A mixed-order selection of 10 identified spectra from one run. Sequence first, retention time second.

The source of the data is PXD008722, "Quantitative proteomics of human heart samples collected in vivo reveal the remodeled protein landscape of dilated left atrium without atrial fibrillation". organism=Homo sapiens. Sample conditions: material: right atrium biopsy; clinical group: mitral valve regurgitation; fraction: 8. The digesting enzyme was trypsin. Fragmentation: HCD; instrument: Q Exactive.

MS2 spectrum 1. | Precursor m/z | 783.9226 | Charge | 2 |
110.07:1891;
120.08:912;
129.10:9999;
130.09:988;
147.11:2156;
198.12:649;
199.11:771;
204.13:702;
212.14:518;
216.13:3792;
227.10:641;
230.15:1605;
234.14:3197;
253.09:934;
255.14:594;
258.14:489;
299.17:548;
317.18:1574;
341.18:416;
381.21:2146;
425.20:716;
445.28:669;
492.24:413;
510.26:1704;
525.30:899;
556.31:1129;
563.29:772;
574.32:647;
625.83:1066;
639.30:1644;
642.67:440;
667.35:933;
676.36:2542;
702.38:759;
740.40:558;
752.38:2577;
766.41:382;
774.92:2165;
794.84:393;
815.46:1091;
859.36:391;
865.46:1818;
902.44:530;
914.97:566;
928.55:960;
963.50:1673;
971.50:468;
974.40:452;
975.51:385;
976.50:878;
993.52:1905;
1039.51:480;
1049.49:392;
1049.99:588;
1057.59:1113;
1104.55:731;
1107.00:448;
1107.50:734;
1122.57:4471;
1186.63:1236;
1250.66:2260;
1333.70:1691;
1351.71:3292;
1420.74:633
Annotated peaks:
| m/z | ion |
|---|---|
| 147.11 | y1 +K |
| 234.14 | y2 +S |
| 381.21 | y3 +F |
| 510.26 | y4 +E |
| 639.30 | y5 +E |
| 752.38 | y6 +L |
| 865.46 | y7 +I |
| 993.52 | y8 +Q |
| 1122.57 | y9 +E |
| 1250.66 | y10 +K |
| 625.83 | y10(2+) |
| 1351.71 | y11 +T |
| 676.36 | y11(2+) |
| 740.40 | y12(2+) +K |
| 216.13 | b2 +SK |
| 317.18 | b3 +T |
| 445.28 | b4 +K |
| 574.32 | b5 +E |
| 702.38 | b6 +Q |
| 815.46 | b7 +I |
| 928.55 | b8 +L |
| 1057.59 | b9 +E |
| 1186.63 | b10 +E |
| 1333.70 | b11 +F |
| 667.35 | b11(2+) |
| 1420.74 | b12 +S |
| 129.10 | y1-18 |
| 130.09 | y1-17 |
| 492.24 | y4-18 |
| 975.51 | y8-18 |
| 976.50 | y8-17 |
| 1104.55 | y9-18 |
| 198.12 | b2-18 |
| 199.11 | b2-17 |
| 299.17 | b3-18 |
| 556.31 | b5-18 |
| 774.92 | prec-18(2+) |
| 212.14 | internal KT-18 |
| 230.15 | internal KT |
| 258.14 | internal KE |
| 120.08 | imm. F |
Sequence: SKTKEQILEEFSK (confidence 99%)
Retention time: 24.3 min

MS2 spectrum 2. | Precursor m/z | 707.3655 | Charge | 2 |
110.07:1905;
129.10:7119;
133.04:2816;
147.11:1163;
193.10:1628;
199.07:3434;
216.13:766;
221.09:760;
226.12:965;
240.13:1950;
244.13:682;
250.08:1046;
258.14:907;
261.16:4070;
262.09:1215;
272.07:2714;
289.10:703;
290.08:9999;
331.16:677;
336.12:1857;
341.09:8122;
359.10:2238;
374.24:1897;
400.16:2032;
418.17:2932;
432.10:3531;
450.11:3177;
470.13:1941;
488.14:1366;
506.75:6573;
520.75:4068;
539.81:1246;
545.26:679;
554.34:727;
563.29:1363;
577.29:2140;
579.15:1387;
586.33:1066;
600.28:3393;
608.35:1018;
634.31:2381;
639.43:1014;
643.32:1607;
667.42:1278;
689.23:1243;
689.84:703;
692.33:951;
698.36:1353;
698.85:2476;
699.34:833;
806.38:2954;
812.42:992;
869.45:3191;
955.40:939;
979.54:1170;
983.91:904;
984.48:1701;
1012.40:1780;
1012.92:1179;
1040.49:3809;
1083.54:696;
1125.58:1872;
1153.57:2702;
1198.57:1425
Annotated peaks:
| m/z | ion |
|---|---|
| 147.11 | y1 +K |
| 261.16 | y2 +N |
| 374.24 | y3 +L |
| 608.35 | y5 +PH |
| 979.54 | y8 +TRN |
| 539.81 | y9(2+) +V |
| 221.09 | b2 +GY |
| 336.12 | b3 +D |
| 692.33 | b6 +VTR |
| 806.38 | b7 +N |
| 1040.49 | b9 +PH |
| 520.75 | b9(2+) |
| 1153.57 | b10 +L |
| 577.29 | b10(2+) |
| 634.31 | b11(2+) +N |
| 129.10 | y1-18 |
| 244.13 | y2-17 |
| 193.10 | a2 |
| 1125.58 | a10 |
| 698.36 | prec-18(2+) |
| 698.85 | prec-17(2+) |
| 110.07 | imm. H |
Sequence: GYDVTRNPHLNK (confidence 99%)
Retention time: 12.8 min

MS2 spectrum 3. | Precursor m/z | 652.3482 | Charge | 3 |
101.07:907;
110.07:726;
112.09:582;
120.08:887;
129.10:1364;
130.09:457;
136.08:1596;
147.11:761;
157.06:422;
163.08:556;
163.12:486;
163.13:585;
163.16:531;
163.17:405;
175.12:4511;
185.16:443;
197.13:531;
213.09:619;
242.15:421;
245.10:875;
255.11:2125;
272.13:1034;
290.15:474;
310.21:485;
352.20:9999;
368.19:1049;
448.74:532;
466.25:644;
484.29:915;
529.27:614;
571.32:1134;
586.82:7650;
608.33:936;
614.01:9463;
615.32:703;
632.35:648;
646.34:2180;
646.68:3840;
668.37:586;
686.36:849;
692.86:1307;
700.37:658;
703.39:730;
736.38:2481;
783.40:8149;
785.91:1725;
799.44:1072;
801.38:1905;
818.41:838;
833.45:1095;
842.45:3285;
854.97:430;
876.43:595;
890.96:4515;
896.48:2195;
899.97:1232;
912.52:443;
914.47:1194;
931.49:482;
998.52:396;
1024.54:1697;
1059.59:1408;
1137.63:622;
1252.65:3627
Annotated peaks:
| m/z | ion |
|---|---|
| 175.12 | y1 +R |
| 290.15 | y2 +D |
| 632.35 | y5 +SVR |
| 703.39 | y6 +A |
| 352.20 | y6(2+) |
| 818.41 | y7 +D |
| 931.49 | y8 +L |
| 466.25 | y8(2+) |
| 586.82 | y10(2+) +LQ |
| 692.86 | y12(2+) +PD |
| 736.38 | y13(2+) +S |
| 785.91 | y14(2+) +V |
| 842.45 | y15(2+) +L |
| 614.01 | y16(3+) +R |
| 272.13 | b2 +DR |
| 484.29 | b4 +LV |
| 571.32 | b5 +S |
| 668.37 | b6 +P |
| 783.40 | b7 +D |
| 896.48 | b8 +L |
| 448.74 | b8(2+) |
| 1024.54 | b9 +Q |
| 1137.63 | b10 +L |
| 1252.65 | b11 +D |
| 833.45 | b15(2+) |
| 890.96 | b16(2+) +D |
| 615.32 | y5-17 |
| 686.36 | y6-17 |
| 801.38 | y7-17 |
| 914.47 | y8-17 |
| 255.11 | b2-17 |
| 368.19 | b3-17 |
| 646.34 | prec-18(3+) |
| 646.68 | prec-17(3+) |
| 213.09 | internal PD |
| 242.15 | internal LQ |
| 101.07 | imm. Q |
| 112.09 | imm. R-17 |
Sequence: DRLVSPDLQLDASVRDR (confidence 99%)
Retention time: 36.3 min

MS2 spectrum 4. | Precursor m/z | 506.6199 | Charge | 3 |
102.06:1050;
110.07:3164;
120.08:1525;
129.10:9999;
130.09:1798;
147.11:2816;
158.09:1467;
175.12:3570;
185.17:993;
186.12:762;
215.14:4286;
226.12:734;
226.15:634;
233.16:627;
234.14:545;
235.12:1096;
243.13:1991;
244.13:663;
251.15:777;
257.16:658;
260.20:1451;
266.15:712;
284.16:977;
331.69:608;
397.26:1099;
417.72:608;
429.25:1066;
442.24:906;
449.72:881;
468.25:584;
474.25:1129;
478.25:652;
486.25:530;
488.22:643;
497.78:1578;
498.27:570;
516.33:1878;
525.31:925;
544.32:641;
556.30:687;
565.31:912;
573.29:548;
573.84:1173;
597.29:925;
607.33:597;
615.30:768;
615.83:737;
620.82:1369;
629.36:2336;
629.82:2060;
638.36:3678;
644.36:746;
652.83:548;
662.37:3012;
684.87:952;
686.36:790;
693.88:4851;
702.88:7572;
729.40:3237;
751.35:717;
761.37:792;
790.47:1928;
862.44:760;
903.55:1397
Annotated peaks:
| m/z | ion |
|---|---|
| 147.11 | y1 +K |
| 260.20 | y2 +L |
| 397.26 | y3 +H |
| 525.31 | y4 +Q |
| 662.37 | y5 +H |
| 331.69 | y5(2+) |
| 790.47 | y6 +K |
| 903.55 | y7 +L |
| 516.33 | y8(2+) +K |
| 573.84 | y9(2+) +D |
| 638.36 | y10(2+) +E |
| 702.88 | y11(2+) +E |
| 243.13 | b2 +IE |
| 615.30 | b5 +EDK |
| 629.82 | b10(2+) |
| 129.10 | y1-18 |
| 130.09 | y1-17 |
| 629.36 | y10-18(2+) |
| 693.88 | y11-18(2+) |
| 597.29 | b5-18 |
| 620.82 | b10-18(2+) |
| 215.14 | a2 |
| 244.13 | internal DK |
| 251.15 | internal HL |
| 486.25 | internal EDKL |
| 102.06 | imm. E |
| 110.07 | imm. H |
Sequence: IEEDKLKHQHLK (confidence 99%)
Retention time: 8.9 min

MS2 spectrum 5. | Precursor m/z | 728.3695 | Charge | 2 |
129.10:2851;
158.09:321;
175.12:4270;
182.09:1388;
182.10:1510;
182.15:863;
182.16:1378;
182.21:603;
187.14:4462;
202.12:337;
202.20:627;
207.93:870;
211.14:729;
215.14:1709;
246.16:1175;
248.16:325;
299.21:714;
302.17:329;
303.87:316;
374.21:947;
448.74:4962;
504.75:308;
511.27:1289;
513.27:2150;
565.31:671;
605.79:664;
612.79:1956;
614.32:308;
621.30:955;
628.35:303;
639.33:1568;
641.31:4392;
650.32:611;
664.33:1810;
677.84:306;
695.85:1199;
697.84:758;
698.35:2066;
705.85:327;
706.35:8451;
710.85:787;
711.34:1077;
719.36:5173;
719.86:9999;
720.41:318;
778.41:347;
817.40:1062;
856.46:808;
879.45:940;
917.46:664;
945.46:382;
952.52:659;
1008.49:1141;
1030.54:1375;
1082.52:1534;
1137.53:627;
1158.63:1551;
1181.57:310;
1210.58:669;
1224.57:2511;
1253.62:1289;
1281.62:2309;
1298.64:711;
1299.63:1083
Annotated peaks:
| m/z | ion |
|---|---|
| 175.12 | y1 +R |
| 246.16 | y2 +A |
| 374.21 | y3 +Q |
| 511.27 | y4 +H |
| 639.33 | y5 +Q |
| 448.74 | y7(2+) +TR |
| 513.27 | y8(2+) +E |
| 621.30 | y10(2+) +SE |
| 677.84 | y11(2+) +L |
| 215.14 | b2 +TL |
| 302.17 | b3 +S |
| 817.40 | b7 |
| 945.46 | b8 +Q |
| 1082.52 | b9 +H |
| 1210.58 | b10 +Q |
| 605.79 | b10(2+) |
| 1281.62 | b11 +A |
| 641.31 | b11(2+) |
| 158.09 | y1-17 |
| 778.41 | y6-17 |
| 879.45 | y7-17 |
| 1008.49 | y8-17 |
| 504.75 | y8-17(2+) |
| 1224.57 | y10-17 |
| 612.79 | y10-17(2+) |
| 187.14 | a2 |
| 1253.62 | a11 |
| 719.36 | prec-18(2+) |
| 719.86 | prec-17(2+) |
Sequence: TLSEETRQHQAR (confidence 99%)
Retention time: 6.1 min

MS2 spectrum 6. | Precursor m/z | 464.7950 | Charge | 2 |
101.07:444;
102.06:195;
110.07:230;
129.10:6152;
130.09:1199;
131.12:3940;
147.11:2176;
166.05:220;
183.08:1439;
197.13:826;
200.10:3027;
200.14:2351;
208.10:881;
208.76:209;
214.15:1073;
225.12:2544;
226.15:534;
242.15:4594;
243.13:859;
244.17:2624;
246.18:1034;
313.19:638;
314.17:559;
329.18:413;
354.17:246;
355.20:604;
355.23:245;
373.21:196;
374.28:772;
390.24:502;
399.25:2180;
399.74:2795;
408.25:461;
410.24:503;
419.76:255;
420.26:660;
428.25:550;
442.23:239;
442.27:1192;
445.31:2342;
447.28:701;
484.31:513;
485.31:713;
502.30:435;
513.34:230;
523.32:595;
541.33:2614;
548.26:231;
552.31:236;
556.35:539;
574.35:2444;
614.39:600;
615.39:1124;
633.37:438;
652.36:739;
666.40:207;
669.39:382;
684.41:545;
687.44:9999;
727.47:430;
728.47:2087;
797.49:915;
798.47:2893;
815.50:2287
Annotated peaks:
| m/z | ion |
|---|---|
| 147.11 | y1 +K |
| 246.18 | y2 +V |
| 374.28 | y3 +K |
| 445.31 | y4 +A |
| 574.35 | y5 +E |
| 687.44 | y6 +L |
| 815.50 | y7 +Q |
| 408.25 | y7(2+) |
| 242.15 | b2 +IQ |
| 355.23 | b3 +L |
| 129.10 | y1-18 |
| 130.09 | y1-17 |
| 556.35 | y5-18 |
| 797.49 | y7-18 |
| 798.47 | y7-17 |
| 399.25 | y7-18(2+) |
| 399.74 | y7-17(2+) |
| 225.12 | b2-17 |
| 214.15 | a2 |
| 200.14 | internal AK |
| 243.13 | internal LE |
| 314.17 | internal LEA |
| 329.18 | internal EAK |
| 428.25 | internal EAKV |
| 442.23 | internal QLEA |
| 442.27 | internal LEAK |
| 101.07 | imm. Q |
| 102.06 | imm. E |
Sequence: IQLEAKVK (confidence 99%)
Retention time: 13.6 min

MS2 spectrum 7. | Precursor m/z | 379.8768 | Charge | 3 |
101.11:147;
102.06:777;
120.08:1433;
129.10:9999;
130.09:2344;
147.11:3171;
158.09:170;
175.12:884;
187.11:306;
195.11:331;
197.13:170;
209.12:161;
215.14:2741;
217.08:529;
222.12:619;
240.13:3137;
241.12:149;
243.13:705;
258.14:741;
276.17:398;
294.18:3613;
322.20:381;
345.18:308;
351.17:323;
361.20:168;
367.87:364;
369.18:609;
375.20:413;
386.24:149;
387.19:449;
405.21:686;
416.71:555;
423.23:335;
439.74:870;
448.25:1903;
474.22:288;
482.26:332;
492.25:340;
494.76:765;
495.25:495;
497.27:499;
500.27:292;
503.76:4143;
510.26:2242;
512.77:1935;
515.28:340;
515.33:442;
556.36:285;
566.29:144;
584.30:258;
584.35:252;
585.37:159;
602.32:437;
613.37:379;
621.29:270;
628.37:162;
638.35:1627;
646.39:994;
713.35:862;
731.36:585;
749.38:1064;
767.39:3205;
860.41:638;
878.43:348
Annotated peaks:
| m/z | ion |
|---|---|
| 147.11 | y1 +K |
| 294.18 | y2 +F |
| 423.23 | y3 +E |
| 510.26 | y4 +S |
| 638.35 | y5 +K |
| 767.39 | y6 +E |
| 448.25 | y7(2+) +K |
| 512.77 | y8(2+) +E |
| 243.13 | b2 +LE |
| 500.27 | b4 +KE |
| 129.10 | y1-18 |
| 130.09 | y1-17 |
| 276.17 | y2-18 |
| 405.21 | y3-18 |
| 492.25 | y4-18 |
| 749.38 | y6-18 |
| 375.20 | y6-18(2+) |
| 439.74 | y7-17(2+) |
| 503.76 | y8-18(2+) |
| 482.26 | b4-18 |
| 215.14 | a2 |
| 217.08 | internal SE |
| 240.13 | internal EK-18 |
| 258.14 | internal EK |
| 345.18 | internal EKS |
| 369.18 | internal EKE-18 |
| 386.24 | internal KEK |
| 387.19 | internal EKE |
| 474.22 | internal EKSE |
| 515.28 | internal EKEK |
| 101.11 | imm. K |
| 102.06 | imm. E |
| 120.08 | imm. F |
Sequence: LEKEKSEFK (confidence 99%)
Retention time: 5.9 min

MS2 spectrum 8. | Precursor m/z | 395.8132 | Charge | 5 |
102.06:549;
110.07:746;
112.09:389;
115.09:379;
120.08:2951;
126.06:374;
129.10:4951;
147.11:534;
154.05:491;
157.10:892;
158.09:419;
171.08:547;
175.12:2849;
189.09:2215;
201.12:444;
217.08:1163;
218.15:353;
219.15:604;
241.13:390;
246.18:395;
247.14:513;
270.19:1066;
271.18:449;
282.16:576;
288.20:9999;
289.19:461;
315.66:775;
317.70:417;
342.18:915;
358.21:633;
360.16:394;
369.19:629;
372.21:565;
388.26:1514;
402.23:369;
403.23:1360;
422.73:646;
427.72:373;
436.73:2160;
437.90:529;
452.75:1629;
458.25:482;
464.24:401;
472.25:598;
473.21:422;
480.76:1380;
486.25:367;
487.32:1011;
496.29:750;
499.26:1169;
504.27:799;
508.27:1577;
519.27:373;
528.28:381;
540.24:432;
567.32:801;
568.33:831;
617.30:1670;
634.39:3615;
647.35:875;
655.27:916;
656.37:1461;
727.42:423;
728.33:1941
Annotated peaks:
| m/z | ion |
|---|---|
| 175.12 | y1 +R |
| 288.20 | y2 +I |
| 403.23 | y3 +D |
| 647.35 | y5 +PF |
| 402.23 | y6(2+) +R |
| 452.75 | y7(2+) +T |
| 217.08 | b2 +SE |
| 315.66 | b5(2+) +KER |
| 372.21 | b6(2+) +L |
| 436.73 | b7(2+) +E |
| 472.25 | b8(2+) +A |
| 158.09 | y1-17 |
| 270.19 | y2-18 |
| 271.18 | y2-17 |
| 508.27 | y8-17(2+) |
| 427.72 | b7-18(2+) |
| 189.09 | a2 |
| 360.16 | internal PFD |
| 528.28 | internal ERLE |
| 102.06 | imm. E |
| 112.09 | imm. R-17 |
| 120.08 | imm. F |
Sequence: SEKERLEAQTRPFDIR (confidence 99%)
Probably mixed in: GVFVVAAK (2+, m/z 395.74): y1 147.11, b2 157.10, y2 218.15, y3 289.19, y4 388.26, y5 487.32, y6 634.39
Retention time: 24.3 min

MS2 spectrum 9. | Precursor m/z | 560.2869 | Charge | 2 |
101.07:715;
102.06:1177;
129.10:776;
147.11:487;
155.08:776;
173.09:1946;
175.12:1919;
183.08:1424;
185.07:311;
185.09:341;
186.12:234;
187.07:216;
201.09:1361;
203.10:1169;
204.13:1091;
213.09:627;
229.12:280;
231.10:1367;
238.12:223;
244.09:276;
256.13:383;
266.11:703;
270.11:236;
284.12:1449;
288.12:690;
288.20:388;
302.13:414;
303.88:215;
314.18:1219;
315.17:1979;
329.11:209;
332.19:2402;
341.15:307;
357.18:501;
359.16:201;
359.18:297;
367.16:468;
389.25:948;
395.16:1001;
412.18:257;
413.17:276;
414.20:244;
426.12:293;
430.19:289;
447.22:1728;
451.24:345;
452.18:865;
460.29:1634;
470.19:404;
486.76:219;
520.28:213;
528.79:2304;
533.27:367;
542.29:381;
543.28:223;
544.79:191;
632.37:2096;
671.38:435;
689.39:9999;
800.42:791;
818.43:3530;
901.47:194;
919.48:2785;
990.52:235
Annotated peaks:
| m/z | ion |
|---|---|
| 175.12 | y1 +R |
| 288.20 | y2 +L |
| 389.25 | y3 +T |
| 460.29 | y4 +A |
| 632.37 | y6 +AT |
| 689.39 | y7 +G |
| 818.43 | y8 +E |
| 919.48 | y9 +T |
| 990.52 | y10 +A |
| 201.09 | b2 +EA |
| 302.13 | b3 +T |
| 671.38 | y7-18 |
| 800.42 | y8-18 |
| 901.47 | y9-18 |
| 451.24 | y9-18(2+) |
| 486.76 | y10-18(2+) |
| 183.08 | b2-18 |
| 284.12 | b3-18 |
| 413.17 | b4-18 |
| 470.19 | b5-18 |
| 102.06 | a1 |
| 173.09 | a2 |
| 187.07 | internal EG |
| 203.10 | internal TE-28 |
| 213.09 | internal TE-18 |
| 231.10 | internal TE |
| 270.11 | internal TEG-18 |
| 288.12 | internal TEG |
| 359.16 | internal ATEG |
Sequence: EATEGATATLR (confidence 99%)
Retention time: 13.3 min

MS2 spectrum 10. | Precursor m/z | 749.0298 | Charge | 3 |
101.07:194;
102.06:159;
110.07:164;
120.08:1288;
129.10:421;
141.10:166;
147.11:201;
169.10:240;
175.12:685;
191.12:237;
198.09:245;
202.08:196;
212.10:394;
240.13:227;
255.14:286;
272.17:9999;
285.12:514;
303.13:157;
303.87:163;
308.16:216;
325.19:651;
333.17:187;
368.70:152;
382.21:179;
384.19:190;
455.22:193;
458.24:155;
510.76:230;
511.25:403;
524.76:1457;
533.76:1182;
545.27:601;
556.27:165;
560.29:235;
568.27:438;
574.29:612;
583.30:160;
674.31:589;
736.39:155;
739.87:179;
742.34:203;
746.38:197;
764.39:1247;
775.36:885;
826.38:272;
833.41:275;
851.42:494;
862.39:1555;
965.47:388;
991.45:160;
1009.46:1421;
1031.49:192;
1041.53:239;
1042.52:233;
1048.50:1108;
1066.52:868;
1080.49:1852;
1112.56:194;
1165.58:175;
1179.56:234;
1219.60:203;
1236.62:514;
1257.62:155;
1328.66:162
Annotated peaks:
| m/z | ion |
|---|---|
| 175.12 | y1 +R |
| 272.17 | y2 +P |
| 458.24 | y4 +AD |
| 545.27 | y5 +S |
| 674.31 | y6 +E |
| 775.36 | y7 +T |
| 862.39 | y8 +S |
| 1009.46 | y9 +F |
| 1080.49 | y10 +A |
| 1179.56 | y11 +V |
| 212.10 | b2 +NP |
| 325.19 | b3 +L |
| 382.21 | b4 +G |
| 511.25 | b5 +E |
| 568.27 | b6 +G |
| 764.39 | b8 +PV |
| 851.42 | b9 +S |
| 965.47 | b10 +N |
| 1066.52 | b11 +T |
| 1165.58 | b12 +V |
| 1236.62 | b13 +A |
| 255.14 | y2-17 |
| 991.45 | y9-18 |
| 308.16 | b3-17 |
| 746.38 | b8-18 |
| 833.41 | b9-18 |
| 1048.50 | b11-18 |
| 1219.60 | b13-17 |
| 736.39 | a8 |
| 202.08 | internal SN |
| 285.12 | internal SNT-18 |
| 303.13 | internal SNT |
| 102.06 | imm. E |
| 120.08 | imm. F |
Sequence: NPLGEGPVSNTVAFSTESADPR (confidence 95%)
Retention time: 44.3 min